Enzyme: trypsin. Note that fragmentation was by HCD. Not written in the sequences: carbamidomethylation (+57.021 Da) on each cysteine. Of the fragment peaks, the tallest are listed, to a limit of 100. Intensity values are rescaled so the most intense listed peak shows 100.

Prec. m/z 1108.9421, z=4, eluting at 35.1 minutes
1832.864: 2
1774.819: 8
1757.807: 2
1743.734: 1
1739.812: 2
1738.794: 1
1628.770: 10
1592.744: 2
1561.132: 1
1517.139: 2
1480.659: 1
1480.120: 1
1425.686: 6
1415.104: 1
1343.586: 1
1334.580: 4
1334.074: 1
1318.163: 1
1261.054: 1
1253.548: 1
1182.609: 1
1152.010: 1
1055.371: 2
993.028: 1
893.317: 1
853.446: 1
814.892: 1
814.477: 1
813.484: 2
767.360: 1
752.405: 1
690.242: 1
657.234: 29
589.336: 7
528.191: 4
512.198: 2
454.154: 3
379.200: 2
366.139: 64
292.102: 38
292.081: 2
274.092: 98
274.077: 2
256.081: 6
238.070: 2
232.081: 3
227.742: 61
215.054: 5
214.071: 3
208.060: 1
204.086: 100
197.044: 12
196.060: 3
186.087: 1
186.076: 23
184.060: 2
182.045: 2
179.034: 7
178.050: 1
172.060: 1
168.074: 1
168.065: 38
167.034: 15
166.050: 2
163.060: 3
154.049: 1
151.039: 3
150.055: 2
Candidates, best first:
1) N[Glycan:HexNAc5Hex6Fuc1NeuAc3]ESLETYPLTMK (90%)
Modifications: an N-glycan of composition HexNAc5Hex6Fuc1NeuAc3 on N1 | Calculated mass: 4431.7437 Da | Precursor mass error: -1.0 ppm | Cleavages seen: 5 of 11 | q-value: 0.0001 | Measured neutral mass: 4431.739 Da
Explained peaks: 168.07: HexNAc-2H2O oxonium, 186.08: HexNAc-H2O oxonium, 204.09: HexNAc oxonium, 274.09: NeuAc-H2O oxonium, 292.10: NeuAc oxonium, 366.14: HexHexNAc oxonium, 379.20: y(3), 512.20: HexHexNAcFuc oxonium, 528.19: Hex2HexNAc oxonium, 589.34: y(5), 657.23: HexHexNAcNeuAc oxonium, 752.41: y(6), 814.89: Y1^2, 853.45: y(7), 1182.61: y(10), 1425.69: Y0, 1628.77: Y1, 1774.82: Y1+Fuc